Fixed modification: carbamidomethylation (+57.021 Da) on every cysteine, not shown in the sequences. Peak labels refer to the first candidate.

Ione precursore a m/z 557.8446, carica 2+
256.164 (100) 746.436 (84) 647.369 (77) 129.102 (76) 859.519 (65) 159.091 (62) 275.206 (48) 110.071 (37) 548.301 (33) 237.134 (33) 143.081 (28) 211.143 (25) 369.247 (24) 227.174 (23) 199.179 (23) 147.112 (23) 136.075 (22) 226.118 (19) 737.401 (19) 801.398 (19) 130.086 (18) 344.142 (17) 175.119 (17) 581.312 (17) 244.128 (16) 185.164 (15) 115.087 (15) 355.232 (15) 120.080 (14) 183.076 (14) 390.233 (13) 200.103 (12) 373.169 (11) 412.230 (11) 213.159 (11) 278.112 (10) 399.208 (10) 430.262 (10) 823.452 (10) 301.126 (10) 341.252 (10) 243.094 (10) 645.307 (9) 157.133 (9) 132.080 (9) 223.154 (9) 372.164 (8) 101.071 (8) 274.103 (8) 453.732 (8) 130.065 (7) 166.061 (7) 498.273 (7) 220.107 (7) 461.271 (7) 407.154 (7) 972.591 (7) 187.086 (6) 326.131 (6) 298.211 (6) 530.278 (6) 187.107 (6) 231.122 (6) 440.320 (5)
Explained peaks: 115.087 -> a2, 129.102 -> y1-H2O, 130.086 -> y1-NH3, 143.081 -> b2, 147.112 -> y1, 185.164 -> int(LV-CO), 187.107 -> int(VS), 199.179 -> int(IL-CO), 213.159 -> int(LV), 227.174 -> int(IL), 244.128 -> int(DK), 256.164 -> b3, 274.103 -> int(SAD), 275.206 -> y2, 298.211 -> int(AIL), 341.252 -> a4, 369.247 -> b4, 373.169 -> int(VSAD), 390.233 -> y3, 430.262 -> y8++, 461.271 -> y4, 548.301 -> y5, 647.369 -> y6, 746.436 -> y7, 859.519 -> y8
Likeliest peptide: AAILVVSADKK
Estimated confidence: high
Lower-ranked matches: nothing close
PTMs: none | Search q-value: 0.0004 | Neutral mass: 1113.675 Da | Residues the ladder does not order: none

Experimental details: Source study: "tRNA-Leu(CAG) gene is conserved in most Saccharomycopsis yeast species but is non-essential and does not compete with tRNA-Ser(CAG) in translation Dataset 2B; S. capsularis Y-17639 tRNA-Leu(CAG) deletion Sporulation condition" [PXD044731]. Taxonomy: Saccharomycopsis capsularis. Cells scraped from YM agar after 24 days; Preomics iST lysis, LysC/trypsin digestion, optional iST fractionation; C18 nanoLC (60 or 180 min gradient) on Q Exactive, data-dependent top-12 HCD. Recorded for this sample: strain: NRRL Y-17639; genotype: tRNA-Leu(CAG) deletion; material: cells; treatment: sporulation condition; medium: YM agar; time: 24 days at 25 °C. The digest was prepared with trypsin. Note that the instrument was Q Exactive. Fragment peaks have been charge-reduced to 1+ wherever their charge could be determined.